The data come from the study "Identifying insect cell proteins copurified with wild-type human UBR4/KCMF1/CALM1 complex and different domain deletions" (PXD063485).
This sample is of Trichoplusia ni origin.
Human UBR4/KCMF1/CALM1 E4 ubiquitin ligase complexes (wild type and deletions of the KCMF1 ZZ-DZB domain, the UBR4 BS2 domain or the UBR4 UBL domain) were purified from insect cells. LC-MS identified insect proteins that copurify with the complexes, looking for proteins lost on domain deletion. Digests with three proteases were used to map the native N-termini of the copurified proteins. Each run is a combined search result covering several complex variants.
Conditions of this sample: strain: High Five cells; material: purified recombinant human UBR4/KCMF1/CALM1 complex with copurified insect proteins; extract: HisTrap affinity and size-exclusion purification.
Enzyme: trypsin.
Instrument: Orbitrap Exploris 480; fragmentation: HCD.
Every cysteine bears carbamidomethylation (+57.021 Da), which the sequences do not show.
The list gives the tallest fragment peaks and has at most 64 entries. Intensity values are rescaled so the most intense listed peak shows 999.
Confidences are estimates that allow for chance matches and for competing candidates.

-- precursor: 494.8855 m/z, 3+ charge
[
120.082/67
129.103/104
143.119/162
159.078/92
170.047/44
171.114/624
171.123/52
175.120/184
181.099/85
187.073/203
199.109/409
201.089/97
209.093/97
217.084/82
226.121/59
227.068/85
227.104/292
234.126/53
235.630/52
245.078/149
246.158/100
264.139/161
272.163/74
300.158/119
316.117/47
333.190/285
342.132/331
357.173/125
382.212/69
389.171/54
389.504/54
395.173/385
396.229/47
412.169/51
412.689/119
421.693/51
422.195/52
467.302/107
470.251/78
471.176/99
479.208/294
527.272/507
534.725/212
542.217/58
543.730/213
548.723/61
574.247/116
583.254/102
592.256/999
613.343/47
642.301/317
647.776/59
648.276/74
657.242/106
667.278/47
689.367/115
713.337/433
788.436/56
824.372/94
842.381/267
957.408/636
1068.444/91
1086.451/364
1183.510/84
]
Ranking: {"LGEPEDEADGHSAR": "99%"}
Mods: none; Chemical formula: C59H91N19O26; Theoretical neutral mass: 1481.6383 Da; Precursor error: -2.4 ppm; Matched intensity: 88%; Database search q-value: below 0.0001; Protein's organism: Trichoplusia ni; Observed mass: 1481.635 Da; Residues the ladder does not order: L1-G2
Ion assignments: 143.119 a2, 159.078 internal SA, 171.114 b2, 175.120 y1, 187.073 internal GE, 199.109 internal EP-CO, 201.089 internal EA, 209.093 internal EP-H2O, 217.084 internal ED-CO, 227.068 internal ED-H2O, 227.104 internal EP, 235.630 y4(2+), 245.078 internal ED, 246.158 y2, 264.139 y5(2+), 272.163 a3, 300.158 b3, 316.117 internal DEA, 333.190 y3, 342.132 internal PED, 357.173 y7(2+), 395.173 y11(3+), 412.689 y8-H2O(2+), 421.693 y8(2+), 422.195 y8(2+) iso1, 470.251 y4, 471.176 internal EPED, 479.208 y9(2+), 527.272 y5, 534.725 y10-H2O(2+), 542.217 internal PEDEA, 543.730 y10(2+), 583.254 y11-H2O(2+), 592.256 y11(2+), 642.301 y6, 647.776 y12-H2O(2+), 648.276 y12-H2O(2+) iso1, 657.242 internal PEDEAD, 713.337 y7, 824.372 y8-H2O, 842.381 y8, 957.408 y9, 1068.444 y10-H2O, 1086.451 y10, 1183.510 y11